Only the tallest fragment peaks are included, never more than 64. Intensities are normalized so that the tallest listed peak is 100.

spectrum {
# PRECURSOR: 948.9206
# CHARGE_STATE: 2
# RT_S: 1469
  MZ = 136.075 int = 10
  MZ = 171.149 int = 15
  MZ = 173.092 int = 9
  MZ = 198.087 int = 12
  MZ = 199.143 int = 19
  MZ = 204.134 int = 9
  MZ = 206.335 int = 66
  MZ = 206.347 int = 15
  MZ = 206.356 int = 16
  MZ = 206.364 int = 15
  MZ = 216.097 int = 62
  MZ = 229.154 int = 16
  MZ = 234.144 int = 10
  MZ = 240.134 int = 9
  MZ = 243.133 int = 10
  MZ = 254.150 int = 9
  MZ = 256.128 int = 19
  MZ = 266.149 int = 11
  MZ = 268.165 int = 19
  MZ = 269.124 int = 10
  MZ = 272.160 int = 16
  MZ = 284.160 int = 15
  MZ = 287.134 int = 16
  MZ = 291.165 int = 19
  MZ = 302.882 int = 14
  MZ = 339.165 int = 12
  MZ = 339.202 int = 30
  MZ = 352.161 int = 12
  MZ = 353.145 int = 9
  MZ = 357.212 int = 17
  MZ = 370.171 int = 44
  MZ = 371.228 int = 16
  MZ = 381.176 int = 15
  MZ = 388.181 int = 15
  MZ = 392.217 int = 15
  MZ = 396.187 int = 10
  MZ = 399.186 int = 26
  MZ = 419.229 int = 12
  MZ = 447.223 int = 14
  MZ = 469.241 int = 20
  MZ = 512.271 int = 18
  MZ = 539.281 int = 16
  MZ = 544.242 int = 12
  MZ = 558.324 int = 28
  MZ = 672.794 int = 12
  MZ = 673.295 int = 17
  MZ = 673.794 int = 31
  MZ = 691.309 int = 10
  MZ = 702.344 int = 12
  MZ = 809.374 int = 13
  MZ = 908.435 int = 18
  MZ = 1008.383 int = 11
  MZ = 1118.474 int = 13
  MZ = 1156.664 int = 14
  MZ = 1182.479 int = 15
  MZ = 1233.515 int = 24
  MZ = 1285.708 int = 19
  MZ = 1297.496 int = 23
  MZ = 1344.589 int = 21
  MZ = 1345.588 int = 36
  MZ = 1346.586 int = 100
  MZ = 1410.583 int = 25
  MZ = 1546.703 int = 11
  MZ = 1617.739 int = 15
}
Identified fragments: 136.08: imm Y; 198.09: b2-18; 216.10: b2; 234.14: y2; 254.15: int(ATV-18); 269.12: b3-18; 272.16: int(ATV); 287.13: b3; 370.17: b4-18; 388.18: b4; 469.24: b5-18; 544.24: y4; 673.30: y5-18; 691.31: y5; 1118.47: y10-64; 1182.48: y10; 1297.50: y11; 1346.59: y12-64; 1410.58: y12; 1546.70: y14-64; 1617.74: y15-64
What it could be:
#1 NTATVLDSD(-18.01)GSYFM(+15.99)YSK, probability 50%
#2 NTATVLDS(-18.01)DGSYFM(+15.99)YSK, probability 20%
#3 NTATVLDSDGS(-18.01)YFM(+15.99)YSK, probability 15%
The peaks do not settle the modification site.

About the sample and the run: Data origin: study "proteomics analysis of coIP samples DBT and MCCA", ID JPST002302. Organism of origin: Mus musculus. The sample: genotype: wild type; treatment: IgG control pull-down. Digested with trypsin. Instrument used: Q Exactive. Fragmentation used: HCD.